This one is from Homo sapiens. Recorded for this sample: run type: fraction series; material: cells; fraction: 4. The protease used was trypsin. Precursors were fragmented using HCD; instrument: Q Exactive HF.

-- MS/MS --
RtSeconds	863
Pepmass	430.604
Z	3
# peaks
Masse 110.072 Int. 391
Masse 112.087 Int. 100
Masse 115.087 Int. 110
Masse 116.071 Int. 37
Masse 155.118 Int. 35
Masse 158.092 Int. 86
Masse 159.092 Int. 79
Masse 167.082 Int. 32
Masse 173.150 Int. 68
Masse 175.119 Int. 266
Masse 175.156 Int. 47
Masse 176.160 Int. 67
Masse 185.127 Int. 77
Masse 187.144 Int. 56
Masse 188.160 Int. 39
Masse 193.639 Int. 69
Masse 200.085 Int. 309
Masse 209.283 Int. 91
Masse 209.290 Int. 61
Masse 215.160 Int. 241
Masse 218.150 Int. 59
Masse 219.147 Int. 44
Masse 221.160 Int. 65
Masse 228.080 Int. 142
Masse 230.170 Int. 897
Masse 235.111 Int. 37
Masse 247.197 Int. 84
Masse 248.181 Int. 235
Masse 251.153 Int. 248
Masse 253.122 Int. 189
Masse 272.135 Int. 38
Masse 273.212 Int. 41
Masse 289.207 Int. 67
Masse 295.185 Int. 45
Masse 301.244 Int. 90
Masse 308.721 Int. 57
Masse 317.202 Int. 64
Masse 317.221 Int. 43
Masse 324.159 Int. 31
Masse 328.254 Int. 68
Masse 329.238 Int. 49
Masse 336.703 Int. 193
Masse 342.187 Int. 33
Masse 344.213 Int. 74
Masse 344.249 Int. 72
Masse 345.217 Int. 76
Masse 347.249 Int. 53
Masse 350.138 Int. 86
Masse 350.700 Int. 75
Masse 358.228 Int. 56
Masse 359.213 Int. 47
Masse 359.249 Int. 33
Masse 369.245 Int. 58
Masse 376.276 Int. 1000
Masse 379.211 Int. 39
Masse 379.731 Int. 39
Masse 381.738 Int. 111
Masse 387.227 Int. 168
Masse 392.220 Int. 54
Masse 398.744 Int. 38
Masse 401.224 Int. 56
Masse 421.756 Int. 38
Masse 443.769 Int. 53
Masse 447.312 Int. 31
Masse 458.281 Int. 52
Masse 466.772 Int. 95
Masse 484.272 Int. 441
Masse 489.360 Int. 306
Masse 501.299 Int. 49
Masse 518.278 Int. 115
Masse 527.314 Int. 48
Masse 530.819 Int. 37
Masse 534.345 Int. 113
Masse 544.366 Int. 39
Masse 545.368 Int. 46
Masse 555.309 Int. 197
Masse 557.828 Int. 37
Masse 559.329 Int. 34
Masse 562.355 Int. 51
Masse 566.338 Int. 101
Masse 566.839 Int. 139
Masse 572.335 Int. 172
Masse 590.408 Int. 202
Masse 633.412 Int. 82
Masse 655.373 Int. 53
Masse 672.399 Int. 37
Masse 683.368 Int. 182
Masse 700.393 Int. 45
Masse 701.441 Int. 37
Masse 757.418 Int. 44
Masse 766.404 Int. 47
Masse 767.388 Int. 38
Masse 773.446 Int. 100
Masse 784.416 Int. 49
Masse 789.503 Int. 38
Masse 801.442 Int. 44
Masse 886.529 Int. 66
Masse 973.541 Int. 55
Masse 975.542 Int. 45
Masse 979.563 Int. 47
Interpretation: (tmt)-RDAQTIK(tmt), 0.99
Mods: a TMT 6/10/11-plex tag on the N-terminus and a TMT 6/10/11-plex tag on K7
Elemental formula: C50[13C]8H102N14[15N]2O16
Matched intensity: 42%
Bond coverage: 6 of 6
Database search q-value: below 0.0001
Species: Homo sapiens
Precursor neutral mass: 1288.790 Da
Stretches of unproven order: none
Assigned peaks: 112.087 = imm R-NH3, 193.639 = b1++, 230.170 = tag ion, 251.153 = b2++, 342.187 = b4-NH3++, 350.700 = b4++, 359.249 = y1-NH3, 376.276 = y1, 392.220 = b5-H2O++, 401.224 = b5++, 484.272 = b2-NH3, 489.360 = y2, 501.299 = b2, 555.309 = b3-NH3, 572.335 = b3, 590.408 = y3, 672.399 = a4, 683.368 = b4-NH3, 700.393 = b4, 701.441 = y4-NH3, 773.446 = a5, 784.416 = b5-NH3, 789.503 = y5, 801.442 = b5